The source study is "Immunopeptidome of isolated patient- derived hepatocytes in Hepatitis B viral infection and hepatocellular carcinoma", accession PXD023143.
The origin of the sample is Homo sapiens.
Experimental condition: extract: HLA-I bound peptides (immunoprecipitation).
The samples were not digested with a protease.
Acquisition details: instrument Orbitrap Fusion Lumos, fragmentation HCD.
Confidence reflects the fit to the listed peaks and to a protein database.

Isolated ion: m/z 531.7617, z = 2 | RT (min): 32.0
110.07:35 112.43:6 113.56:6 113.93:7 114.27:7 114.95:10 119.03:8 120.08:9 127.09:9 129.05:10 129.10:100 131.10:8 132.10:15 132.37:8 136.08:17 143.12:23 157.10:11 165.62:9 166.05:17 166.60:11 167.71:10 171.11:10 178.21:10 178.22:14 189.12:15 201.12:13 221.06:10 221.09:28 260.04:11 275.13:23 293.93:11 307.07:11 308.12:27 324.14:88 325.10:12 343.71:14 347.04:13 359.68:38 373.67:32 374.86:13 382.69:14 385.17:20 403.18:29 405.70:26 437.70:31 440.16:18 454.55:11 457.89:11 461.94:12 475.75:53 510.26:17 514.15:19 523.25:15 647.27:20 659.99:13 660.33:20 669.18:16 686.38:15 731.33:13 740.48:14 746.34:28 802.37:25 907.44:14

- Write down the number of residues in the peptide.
  Number of residues: 9.

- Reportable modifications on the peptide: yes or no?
  Yes, it carries oxidation on M5.

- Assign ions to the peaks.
  Imm-H: 110.07
y1: 132.10
y2-H2O: 171.11
y2: 189.12
b2: 275.13
b5^2: 324.14
b6^2: 373.67
b3-H2O: 385.17
b3: 403.18
b7^2: 437.70
p-NH3^2: 523.25
b5: 647.27
b6: 746.34

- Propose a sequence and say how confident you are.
  HHQPM[Oxidation]VQGI - near certain